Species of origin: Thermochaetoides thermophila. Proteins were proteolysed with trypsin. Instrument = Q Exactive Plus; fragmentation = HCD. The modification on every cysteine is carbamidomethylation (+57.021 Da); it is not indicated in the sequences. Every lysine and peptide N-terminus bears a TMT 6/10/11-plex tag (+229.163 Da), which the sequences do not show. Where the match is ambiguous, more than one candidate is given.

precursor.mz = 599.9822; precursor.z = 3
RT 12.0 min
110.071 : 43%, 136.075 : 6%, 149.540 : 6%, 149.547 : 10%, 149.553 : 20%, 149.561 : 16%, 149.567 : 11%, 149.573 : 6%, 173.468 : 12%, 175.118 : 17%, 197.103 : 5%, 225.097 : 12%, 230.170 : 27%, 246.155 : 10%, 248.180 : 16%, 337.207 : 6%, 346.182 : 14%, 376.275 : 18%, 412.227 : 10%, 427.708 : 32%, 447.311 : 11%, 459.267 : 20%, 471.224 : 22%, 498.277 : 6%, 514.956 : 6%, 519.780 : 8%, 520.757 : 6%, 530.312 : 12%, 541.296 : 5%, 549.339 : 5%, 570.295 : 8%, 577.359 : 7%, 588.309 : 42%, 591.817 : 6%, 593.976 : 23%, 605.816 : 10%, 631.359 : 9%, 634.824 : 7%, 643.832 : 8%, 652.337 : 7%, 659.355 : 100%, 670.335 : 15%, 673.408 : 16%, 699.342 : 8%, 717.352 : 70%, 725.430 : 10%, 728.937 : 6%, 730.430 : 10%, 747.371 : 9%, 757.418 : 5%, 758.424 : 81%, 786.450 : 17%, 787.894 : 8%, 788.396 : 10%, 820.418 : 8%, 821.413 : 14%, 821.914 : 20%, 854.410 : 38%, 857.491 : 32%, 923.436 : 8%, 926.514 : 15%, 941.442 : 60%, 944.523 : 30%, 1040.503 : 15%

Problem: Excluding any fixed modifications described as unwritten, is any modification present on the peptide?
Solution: No, none to report.

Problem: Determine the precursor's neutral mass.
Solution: 1796.925 Da. Working: subtract the proton mass 1.00728 from the m/z, then multiply by 3.

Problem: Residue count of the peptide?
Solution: Residues: 16.

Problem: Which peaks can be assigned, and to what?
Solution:
| m/z | ion |
|---|---|
| 175.118 | y1 |
| 346.182 | y4 |
| 459.267 | y5 |
| 588.309 | y6 |
| 717.352 | y7 |
| 854.410 | y8 |
| 427.708 | y8(2+) |
| 941.442 | y9 |
| 471.224 | y9(2+) |
| 1040.503 | y10 |
| 520.757 | y10(2+) |
| 570.295 | y11(2+) |
| 530.312 | b4 |
| 659.355 | b5 |
| 758.424 | b6 |
| 857.491 | b7 |
| 944.523 | b8 |
| 541.296 | b9(2+) |
| 605.816 | b10(2+) |
| 670.335 | b11(2+) |
| 699.342 | y7-H2O |
| 923.436 | y9-H2O |
| 926.514 | b8-H2O |
| 631.359 | a5 |
| 730.430 | a6 |
| 593.976 | precursor-H2O(3+) |
| 197.103 | internal SH-CO |
| 225.097 | internal SH |
| 110.071 | imm. H |
| 230.170 | tag ion |

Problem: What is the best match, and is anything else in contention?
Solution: AATGEVVSHEELGGGR
Assignment confidence: 99%